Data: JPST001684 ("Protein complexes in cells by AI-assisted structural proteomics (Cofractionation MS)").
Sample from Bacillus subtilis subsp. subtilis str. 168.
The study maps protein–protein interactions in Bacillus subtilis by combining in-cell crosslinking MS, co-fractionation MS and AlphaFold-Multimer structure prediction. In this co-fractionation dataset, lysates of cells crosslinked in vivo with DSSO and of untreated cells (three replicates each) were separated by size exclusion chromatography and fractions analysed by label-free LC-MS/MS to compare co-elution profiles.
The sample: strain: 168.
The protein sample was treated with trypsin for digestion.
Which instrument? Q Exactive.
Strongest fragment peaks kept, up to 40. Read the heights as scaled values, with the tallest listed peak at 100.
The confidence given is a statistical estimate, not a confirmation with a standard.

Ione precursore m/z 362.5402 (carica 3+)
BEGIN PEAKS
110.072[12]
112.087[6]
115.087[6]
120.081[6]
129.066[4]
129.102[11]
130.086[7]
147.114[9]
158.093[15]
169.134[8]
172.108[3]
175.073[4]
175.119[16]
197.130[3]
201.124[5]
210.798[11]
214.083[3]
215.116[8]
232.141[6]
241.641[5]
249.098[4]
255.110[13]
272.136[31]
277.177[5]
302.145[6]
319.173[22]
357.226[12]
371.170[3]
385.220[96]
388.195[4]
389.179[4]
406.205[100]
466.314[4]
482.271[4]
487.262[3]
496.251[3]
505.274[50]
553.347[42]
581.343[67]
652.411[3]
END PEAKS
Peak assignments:
mz,ion
175.119,y1 +R
232.141,y2 +G
319.173,y3 +S
406.205,y4 +S
505.274,y5 +V
272.136,b2 +DR
385.220,b3 +I
482.271,b4 +P
241.641,b4 2+
581.343,b5 +V
158.093,y1-NH3
215.116,y2-NH3
302.145,y3-NH3
388.195,y4-H2O
389.179,y4-NH3
487.262,y5-H2O
255.110,b2-NH3
357.226,a3
553.347,a5
169.134,internal-PV-CO
175.073,internal-SS
197.130,internal-PV
466.314,internal-RIPV
112.087,R-NH3 immonium
Plausible peptides:
1) DRIPVVSSGR | 0.99
PTMs: none | Calculated mass: 1084.5989 Da | Error: -0.1 ppm | Bonds covered: 8 of 9 | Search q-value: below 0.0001 | Protein match: tRNA pseudouridine synthase A (truA, P70973) | Taxon: Bacillus subtilis | Precursor neutral mass: 1084.599 Da | Order taken from the database: D1-R2